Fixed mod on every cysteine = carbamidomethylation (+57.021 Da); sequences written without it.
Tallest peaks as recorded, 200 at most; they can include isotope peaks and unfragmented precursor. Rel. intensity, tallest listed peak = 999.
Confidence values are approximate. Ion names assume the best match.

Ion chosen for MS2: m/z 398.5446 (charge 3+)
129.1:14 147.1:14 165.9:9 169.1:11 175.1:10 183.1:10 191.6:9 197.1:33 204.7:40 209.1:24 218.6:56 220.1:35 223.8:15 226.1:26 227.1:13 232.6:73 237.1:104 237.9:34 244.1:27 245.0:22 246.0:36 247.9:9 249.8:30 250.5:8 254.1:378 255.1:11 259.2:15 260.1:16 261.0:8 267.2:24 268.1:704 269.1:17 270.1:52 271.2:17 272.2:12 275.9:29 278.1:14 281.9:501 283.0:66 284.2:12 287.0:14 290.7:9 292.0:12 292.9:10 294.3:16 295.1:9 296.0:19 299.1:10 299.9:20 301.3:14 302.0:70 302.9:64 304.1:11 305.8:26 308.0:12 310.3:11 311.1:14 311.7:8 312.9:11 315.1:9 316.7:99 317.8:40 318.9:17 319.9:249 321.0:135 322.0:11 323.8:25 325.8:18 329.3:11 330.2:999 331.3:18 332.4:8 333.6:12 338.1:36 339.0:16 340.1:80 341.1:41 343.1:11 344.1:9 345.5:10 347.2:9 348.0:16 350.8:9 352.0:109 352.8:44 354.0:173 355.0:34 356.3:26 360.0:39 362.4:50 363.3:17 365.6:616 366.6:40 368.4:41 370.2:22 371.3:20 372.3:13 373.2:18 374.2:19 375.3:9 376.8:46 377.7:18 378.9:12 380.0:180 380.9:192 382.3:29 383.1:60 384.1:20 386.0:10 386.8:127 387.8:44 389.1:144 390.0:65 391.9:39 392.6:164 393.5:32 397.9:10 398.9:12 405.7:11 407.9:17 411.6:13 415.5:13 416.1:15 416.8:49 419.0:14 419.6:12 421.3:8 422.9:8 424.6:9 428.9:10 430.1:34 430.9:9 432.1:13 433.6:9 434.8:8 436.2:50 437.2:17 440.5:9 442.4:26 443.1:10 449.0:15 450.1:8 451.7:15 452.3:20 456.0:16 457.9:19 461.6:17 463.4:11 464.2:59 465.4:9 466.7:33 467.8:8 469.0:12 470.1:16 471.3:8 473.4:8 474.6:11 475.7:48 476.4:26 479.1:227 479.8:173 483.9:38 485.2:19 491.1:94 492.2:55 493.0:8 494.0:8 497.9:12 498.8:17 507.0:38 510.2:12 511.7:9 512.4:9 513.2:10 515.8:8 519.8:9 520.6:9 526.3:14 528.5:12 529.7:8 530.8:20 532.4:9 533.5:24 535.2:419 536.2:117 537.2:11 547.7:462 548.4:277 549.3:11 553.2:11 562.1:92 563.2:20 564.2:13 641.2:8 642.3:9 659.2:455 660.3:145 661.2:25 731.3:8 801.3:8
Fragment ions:
m/z 244.1: y2
m/z 491.1: y4
m/z 562.1: y5
m/z 281.9: y5++
m/z 659.2: y6
m/z 330.2: y6++
m/z 479.1: y9++
m/z 319.9: y9+++
m/z 547.7: y10++
m/z 237.1: b2
m/z 464.2: b4
m/z 535.2: b5
m/z 268.1: b5++
m/z 316.7: b6++
m/z 352.0: b7++
m/z 209.1: a2
m/z 365.6: y7++ or y10+++
m/z 465.4: b4 13C
m/z 536.2: b5 13C
m/z 563.2: y5 13C
m/z 660.3: y6 13C
Peptide: VHRAAPACSPK - 0.99
Chemical formula: C50H84N18O14S
Monoisotopic mass: 1192.6135 Da
Mass error: -1.3 ppm
Matched intensity: 51%
Bonds covered: 7 of 10
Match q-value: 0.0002
Neutral mass: 1192.612 Da
Residues whose order the peaks leave open: R3-A4, C8-S9, P10-K11

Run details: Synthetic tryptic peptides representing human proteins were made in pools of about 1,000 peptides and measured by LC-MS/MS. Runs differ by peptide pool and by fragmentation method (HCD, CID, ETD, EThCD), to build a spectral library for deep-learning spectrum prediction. Sample conditions: run type: standard; material: synthetic tryptic peptide pool. The fragmentation method was CID, and the measurements were made on Orbitrap Fusion ETD. MS2 resolution: low (0.5 m/z tolerance). No biological sample was used; the peptides were synthesised.